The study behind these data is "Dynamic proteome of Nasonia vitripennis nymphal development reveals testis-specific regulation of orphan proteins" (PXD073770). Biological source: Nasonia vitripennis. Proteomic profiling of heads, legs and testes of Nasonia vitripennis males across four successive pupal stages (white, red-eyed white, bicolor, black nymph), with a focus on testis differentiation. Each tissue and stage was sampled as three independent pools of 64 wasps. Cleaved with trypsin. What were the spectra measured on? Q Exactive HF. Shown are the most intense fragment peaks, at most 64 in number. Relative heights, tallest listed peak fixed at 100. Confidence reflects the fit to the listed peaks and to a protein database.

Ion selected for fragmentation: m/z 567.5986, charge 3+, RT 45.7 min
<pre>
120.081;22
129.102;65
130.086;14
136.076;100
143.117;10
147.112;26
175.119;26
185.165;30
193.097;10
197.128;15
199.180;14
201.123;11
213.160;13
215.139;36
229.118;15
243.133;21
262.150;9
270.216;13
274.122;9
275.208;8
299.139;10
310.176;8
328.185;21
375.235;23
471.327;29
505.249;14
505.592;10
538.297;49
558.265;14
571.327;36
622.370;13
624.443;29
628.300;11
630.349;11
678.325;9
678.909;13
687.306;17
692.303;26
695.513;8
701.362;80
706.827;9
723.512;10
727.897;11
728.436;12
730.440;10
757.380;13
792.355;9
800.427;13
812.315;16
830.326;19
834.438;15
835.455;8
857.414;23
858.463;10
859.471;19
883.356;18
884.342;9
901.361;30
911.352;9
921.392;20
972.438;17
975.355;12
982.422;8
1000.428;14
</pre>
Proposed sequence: ENGREEDAVYYLSR [secure, 99%]
Modified residues: none | Share of listed intensity explained: 36% | Taxon: Nasonia vitripennis | Observed mass: 1699.774 Da | Residues whose order the peaks leave open: E1-E5, E6-D7
Assigned peaks: 136.076 -> imm Y; 701.362 -> y5; 538.297 -> y4; 901.361 -> b8; 175.119 -> y1; 375.235 -> y3; 830.326 -> b7; 883.356 -> b8-H2O; 972.438 -> a9; 812.315 -> b7-H2O; 1000.428 -> b9; 558.265 -> y9^2+; 800.427 -> y6; 884.342 -> b8-NH3; 262.150 -> y2; 982.422 -> b9-H2O